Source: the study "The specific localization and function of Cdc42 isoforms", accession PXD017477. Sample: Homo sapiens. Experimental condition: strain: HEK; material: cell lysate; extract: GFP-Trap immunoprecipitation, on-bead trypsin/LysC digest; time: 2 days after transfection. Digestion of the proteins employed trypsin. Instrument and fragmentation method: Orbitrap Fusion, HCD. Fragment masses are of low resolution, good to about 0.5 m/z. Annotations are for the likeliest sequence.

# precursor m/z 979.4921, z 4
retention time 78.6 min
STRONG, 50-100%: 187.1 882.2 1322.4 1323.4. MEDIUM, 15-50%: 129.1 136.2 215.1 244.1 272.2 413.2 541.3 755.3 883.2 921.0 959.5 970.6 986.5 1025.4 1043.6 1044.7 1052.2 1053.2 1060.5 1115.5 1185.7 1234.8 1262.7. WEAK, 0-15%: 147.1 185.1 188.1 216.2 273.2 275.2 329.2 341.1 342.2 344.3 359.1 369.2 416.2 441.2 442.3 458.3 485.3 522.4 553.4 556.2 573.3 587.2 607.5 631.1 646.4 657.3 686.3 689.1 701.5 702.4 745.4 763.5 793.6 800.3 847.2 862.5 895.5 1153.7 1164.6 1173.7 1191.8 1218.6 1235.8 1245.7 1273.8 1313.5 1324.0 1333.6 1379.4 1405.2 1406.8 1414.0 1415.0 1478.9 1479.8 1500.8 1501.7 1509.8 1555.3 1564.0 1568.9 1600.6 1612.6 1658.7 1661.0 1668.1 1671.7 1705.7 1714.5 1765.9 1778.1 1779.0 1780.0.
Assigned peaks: {"129.1": "y1-18", "136.2": "imm(Y)", "147.1": "y1", "187.1": "a2", "215.1": "b2", "275.2": "y2", "344.3": "b3", "441.2": "b4-17", "458.3": "b4", "522.4": "y8^2+", "556.2": "b5-17", "573.3": "b5", "607.5": "y10^2+", "702.4": "b6", "793.6": "y6", "882.2": "y15^2+ or y23^3+", "959.5": "b8", "986.5": "y26^3+", "1043.6": "y8", "1044.7": "y8 iso1", "1052.2": "y18^2+", "1060.5": "a9", "1173.7": "y20^2+", "1273.8": "y22^2+", "1322.4": "y23^2+", "1405.2": "y25-18^2+", "1478.9": "y26^2+", "1671.7": "y29^2+"}
Plausible peptides:
* TLENDEEQEALPSLDKPGWYSQGNAVHLYELLKK: 0.99
Molecular formula: C175H268N44O58 | Precursor mass error: +0.5 ppm | Cleavages seen: 15 of 33 | Protein: 5'-nucleotidase domain-containing protein 1 (NT5DC1, Q5TFE4) | Location: 266-299 | Order taken from the database: T1-L2, E7-Q8, E9-L11, S13-L14, D15-K16, P17-N24, A25-V26, H27-L28, Y29-L32